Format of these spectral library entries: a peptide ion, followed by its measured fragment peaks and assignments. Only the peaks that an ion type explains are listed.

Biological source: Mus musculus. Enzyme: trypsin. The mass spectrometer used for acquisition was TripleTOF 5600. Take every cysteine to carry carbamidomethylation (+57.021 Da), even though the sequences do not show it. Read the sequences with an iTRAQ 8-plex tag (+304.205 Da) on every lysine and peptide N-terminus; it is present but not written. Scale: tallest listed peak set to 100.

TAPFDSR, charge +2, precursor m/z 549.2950
175.119 = 26 <y1>
244.142 = 12 <y2-H2O>
245.126 = 10 <y2-NH3>
262.151 = 100 <y2>
406.256 = 16 <b1>
449.305 = 8 <a2>
477.297 = 21 <b2>
540.295 = 7 <prec-H2O^2>
604.269 = 9 <y5-NH3>
621.302 = 15 <y5>
692.342 = 27 <y6>
818.439 = 8 <b5-H2O>
836.455 = 29 <b5>
Estimated probability: 95%

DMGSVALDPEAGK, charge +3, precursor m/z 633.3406
199.107 = 42 <int(PE-CO)>
227.101 = 37 <int(PE)>
305.211 = 23 <whole tag>
420.238 = 57 <b1>
451.314 = 32 <y1>
508.336 = 66 <y2>
551.278 = 16 <b2>
579.377 = 87 <y3>
608.308 = 26 <b3>
667.338 = 19 <a4>
677.331 = 63 <b4-H2O>
690.409 = 22 <y4-H2O>
695.332 = 100 <b4>
776.392 = 29 <b5-H2O>
794.406 = 56 <b5>
805.471 = 80 <y5>
865.437 = 46 <b6>
920.510 = 26 <y6>
978.526 = 25 <b7>
1093.542 = 57 <b8>
Estimated probability: 99%

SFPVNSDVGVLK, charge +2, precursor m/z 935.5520
392.244 = 84 <b1>
451.315 = 100 <y1>
511.305 = 25 <y7^2>
513.229 = 18 <int(PVNSD)>
521.303 = 50 <b2-H2O>
539.308 = 58 <b2>
564.394 = 38 <y2>
720.492 = 35 <y4>
735.430 = 19 <b4>
819.558 = 33 <y5>
926.545 = 27 <prec-H2O^2>
1033.531 = 34 <b7-H2O>
1034.515 = 23 <b7-NH3>
1051.545 = 33 <b7>
1135.659 = 21 <y8>
1150.621 = 23 <b8>
1207.642 = 21 <b9>
1234.713 = 20 <y9>
1306.715 = 27 <b10>
1331.781 = 61 <y10>
1419.804 = 20 <b11>
Estimated probability: 99%

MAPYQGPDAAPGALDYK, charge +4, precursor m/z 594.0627
127.085 = 9 <int(GP-CO)>
136.074 = 24 <Y immonium>
155.081 = 23 <int(GP)>
185.092 = 3 <int(PD-CO)>
213.085 = 15 <int(PD)>
226.119 = 22 <int(APG)>
229.118 = 3 <int(LD)>
233.128 = 10 <int(PY-CO)>
261.123 = 6 <int(PY)>
270.108 = 16 <int(GPD)>
284.121 = 13 <int(PDA)>
341.145 = 7 <int(GPDA)>
355.163 = 3 <int(PDAA)>
389.183 = 7 <int(PYQ)>
408.257 = 11 <a1>
436.249 = 68 <b1>
451.314 = 37 <y1>
454.230 = 12 <int(PGALD)>
479.289 = 14 <a2>
507.286 = 100 <b2>
604.336 = 4 <b3>
614.377 = 22 <y2>
729.409 = 18 <y3>
739.412 = 9 <a4>
767.400 = 18 <b4>
842.492 = 4 <y4>
895.466 = 18 <b5>
952.495 = 4 <b6>
1067.609 = 5 <y7>
1306.653 = 6 <b10>
Estimated probability: 99%